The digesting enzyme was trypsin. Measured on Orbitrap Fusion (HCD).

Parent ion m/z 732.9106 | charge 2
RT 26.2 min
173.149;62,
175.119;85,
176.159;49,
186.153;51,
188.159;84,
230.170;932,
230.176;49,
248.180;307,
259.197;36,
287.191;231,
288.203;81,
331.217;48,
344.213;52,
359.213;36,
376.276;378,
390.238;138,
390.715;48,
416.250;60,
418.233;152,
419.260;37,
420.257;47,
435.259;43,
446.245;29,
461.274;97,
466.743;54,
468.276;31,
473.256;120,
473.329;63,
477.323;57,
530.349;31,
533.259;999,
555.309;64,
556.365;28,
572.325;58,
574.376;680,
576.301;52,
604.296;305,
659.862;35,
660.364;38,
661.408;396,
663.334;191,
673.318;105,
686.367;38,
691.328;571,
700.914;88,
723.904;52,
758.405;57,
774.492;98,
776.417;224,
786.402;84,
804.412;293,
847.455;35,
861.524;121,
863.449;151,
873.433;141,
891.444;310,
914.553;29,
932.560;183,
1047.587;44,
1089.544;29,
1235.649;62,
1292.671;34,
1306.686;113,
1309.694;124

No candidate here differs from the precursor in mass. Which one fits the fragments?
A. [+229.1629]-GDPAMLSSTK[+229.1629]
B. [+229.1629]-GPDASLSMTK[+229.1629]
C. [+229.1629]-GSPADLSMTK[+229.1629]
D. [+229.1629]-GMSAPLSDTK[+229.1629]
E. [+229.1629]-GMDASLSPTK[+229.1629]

Candidate E. b and y ion matches: 4 for A, 4 for B, 4 for C, 7 for D and 16 for E.

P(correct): 99%
What each peak is:
533.26,b3
230.17,cleaved tag
574.38,y3
691.33,b5
661.41,y4
376.28,y1
891.44,b7
604.30,b4
804.41,b6
287.19,b1
776.42,a6
663.33,a5
932.56,y7
418.23,b2
863.45,a7
873.43,b7-H2O
390.24,a2
861.52,y6
673.32,b5-H2O
774.49,y5
786.40,b6-H2O
477.32,y2
723.90,precursor-H2O^2+
576.30,a4
1047.59,y8
259.20,a1
1089.54,b9
914.55,y7-H2O
556.37,y3-H2O